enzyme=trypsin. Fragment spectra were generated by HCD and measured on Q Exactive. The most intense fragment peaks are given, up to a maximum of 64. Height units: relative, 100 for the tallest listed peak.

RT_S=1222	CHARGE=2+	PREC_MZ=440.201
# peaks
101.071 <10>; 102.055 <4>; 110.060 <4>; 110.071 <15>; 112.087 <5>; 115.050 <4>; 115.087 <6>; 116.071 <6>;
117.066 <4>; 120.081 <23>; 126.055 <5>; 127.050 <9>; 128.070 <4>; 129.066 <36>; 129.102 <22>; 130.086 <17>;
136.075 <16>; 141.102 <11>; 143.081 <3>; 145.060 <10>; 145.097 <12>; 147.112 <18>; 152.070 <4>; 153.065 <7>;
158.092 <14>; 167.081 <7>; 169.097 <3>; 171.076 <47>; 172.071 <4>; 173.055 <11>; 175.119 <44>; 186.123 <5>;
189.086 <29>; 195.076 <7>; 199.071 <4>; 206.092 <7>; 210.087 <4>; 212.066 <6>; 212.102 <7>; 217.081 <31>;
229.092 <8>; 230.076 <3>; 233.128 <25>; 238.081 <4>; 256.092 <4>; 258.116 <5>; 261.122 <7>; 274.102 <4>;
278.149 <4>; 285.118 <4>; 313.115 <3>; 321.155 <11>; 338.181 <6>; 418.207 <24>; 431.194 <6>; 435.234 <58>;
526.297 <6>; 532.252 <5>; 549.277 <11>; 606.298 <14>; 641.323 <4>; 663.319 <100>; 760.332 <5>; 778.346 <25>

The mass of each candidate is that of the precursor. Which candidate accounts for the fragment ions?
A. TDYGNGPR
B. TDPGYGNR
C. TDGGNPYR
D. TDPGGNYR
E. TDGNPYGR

TDGGNPYR, labeled C.

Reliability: 99%
Annotation:
112.09	imm(R-NH3)
115.05	int GG
136.08	imm(Y)
145.06	int DG-CO
158.09	y1-NH3+
172.07	int GN
173.06	int DG
175.12	y1+
189.09	a2+
199.07	b2-H2O+
212.10	int NP
217.08	b2+
229.09	int GGN
230.08	int DGG
233.13	int PY-CO
256.09	b3-H2O+
261.12	int PY
274.10	b3+
313.12	b4-H2O+
321.16	y2-NH3+
338.18	y2+
418.21	y3-NH3+
431.19	precursor-H2O++
435.23	y3+
532.25	y4-NH3+
549.28	y4+
606.30	y5+
663.32	y6+
760.33	y7-H2O+
778.35	y7+